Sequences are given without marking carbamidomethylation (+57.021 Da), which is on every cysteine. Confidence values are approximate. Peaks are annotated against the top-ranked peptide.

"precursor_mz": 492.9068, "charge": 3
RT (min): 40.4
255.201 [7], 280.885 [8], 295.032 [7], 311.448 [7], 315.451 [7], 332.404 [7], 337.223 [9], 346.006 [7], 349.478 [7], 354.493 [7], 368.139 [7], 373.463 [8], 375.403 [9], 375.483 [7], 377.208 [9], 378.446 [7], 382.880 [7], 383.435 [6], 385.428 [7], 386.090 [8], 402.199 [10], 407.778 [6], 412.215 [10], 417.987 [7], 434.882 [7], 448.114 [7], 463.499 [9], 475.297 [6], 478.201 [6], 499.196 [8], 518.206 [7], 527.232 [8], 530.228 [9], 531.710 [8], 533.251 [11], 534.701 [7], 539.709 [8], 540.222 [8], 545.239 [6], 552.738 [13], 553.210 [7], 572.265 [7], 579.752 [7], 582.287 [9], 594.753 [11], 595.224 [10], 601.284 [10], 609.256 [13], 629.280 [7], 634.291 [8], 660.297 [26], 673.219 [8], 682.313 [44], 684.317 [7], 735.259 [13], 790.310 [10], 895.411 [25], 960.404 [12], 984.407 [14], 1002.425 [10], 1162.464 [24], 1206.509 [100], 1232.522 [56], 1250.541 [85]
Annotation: 582.29 [y5]; 735.26 [y6]; 368.14 [y6²⁺]; 1002.43 [y9]; 1250.54 [y11]; 682.31 [y12²⁺]; 475.30 [b4]; 895.41 [b8]; 402.20 [y4-NH3]; 984.41 [y9-H2O]; 1232.52 [y11-H2O]
Best match: LLFTPAVDYNTGK + a calcium ion in place of two protons (+37.947 Da) (site open), probability 35%
Neutral mass: 1475.699 Da

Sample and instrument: Origin (species): Caulobacter vibrioides NA1000. Protein digestion was performed with trypsin. Instrument of acquisition: timsTOF Pro.